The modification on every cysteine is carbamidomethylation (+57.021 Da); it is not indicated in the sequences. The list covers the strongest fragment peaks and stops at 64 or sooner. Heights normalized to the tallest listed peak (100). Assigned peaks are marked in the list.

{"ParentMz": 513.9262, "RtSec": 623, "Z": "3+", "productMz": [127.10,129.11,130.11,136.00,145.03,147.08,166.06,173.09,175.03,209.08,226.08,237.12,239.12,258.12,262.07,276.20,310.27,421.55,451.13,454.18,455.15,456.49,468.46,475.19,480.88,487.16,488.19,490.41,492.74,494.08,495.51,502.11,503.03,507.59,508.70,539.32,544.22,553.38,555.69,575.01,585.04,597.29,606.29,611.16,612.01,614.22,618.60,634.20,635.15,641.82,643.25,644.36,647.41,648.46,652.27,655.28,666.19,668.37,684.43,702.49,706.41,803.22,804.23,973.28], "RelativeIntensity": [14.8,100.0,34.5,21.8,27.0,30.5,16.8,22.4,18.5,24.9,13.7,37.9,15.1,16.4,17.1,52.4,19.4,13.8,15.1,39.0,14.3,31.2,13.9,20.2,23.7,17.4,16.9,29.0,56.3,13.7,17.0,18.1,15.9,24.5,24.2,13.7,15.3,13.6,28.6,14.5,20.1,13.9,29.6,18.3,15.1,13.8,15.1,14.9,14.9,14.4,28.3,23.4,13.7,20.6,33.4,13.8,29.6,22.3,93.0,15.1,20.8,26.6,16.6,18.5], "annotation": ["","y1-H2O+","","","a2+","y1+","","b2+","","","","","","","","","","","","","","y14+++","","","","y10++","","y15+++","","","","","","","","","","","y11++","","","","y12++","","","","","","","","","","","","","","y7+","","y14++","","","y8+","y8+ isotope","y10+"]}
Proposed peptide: ATGVTHAVHGNFSGGK - very high
Mods: none; Molecular formula: C66H102N22O21; Monoisotopic mass: 1538.7590 Da; Mass error: -1.4 ppm; Backbone bonds with an ion: 8 of 15; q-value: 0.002; Protein match: Splicing factor 3B subunit 3 (Sf3b3, Q9W0M7); Organism: Drosophila melanogaster; Precursor neutral mass: 1538.757 Da; Residues the ladder does not order: G3-V4, A7-V8, G10-G15

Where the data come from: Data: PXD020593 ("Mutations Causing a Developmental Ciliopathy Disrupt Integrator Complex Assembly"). Species listed for the study: Drosophila melanogaster and Homo sapiens. Digestion enzyme: trypsin. These spectra were measured on Orbitrap Fusion. Fragment tolerance: 0.5 m/z.